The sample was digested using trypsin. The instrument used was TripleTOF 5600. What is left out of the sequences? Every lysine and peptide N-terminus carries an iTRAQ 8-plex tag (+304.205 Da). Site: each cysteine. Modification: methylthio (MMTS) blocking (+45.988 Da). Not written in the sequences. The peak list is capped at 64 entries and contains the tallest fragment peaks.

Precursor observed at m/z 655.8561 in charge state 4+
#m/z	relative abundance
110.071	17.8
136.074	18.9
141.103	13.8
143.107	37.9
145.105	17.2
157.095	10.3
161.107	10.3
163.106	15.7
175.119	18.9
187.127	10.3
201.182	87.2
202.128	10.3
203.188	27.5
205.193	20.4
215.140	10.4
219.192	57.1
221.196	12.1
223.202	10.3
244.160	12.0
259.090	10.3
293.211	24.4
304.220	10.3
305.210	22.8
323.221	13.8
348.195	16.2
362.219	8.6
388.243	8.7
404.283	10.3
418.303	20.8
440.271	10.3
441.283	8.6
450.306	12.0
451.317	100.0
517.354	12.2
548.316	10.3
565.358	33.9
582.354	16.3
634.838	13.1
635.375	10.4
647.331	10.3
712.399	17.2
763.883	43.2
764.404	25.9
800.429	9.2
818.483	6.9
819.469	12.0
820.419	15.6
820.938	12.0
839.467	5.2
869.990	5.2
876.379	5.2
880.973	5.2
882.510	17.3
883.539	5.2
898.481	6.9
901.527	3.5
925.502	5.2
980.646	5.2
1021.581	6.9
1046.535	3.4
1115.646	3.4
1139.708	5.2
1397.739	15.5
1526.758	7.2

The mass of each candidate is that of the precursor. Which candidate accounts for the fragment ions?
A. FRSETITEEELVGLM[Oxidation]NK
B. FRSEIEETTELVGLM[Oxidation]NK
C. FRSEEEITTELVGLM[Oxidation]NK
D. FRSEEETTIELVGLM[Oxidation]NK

The answer is A.

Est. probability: 99%
Peak assignments: 305.210 (whole tag) | 348.195 (y3-NH3++) | 451.317 (y1) | 565.358 (y2) | 634.838 (b8++) | 712.399 (y3) | 763.883 (b10++) | 820.419 (b11++) | 839.467 (y12-H2O++) | 882.510 (y5) | 898.481 (b13++) | 925.502 (b5) | 1021.581 (b6-NH3) | 1397.739 (b9) | 1526.758 (b10)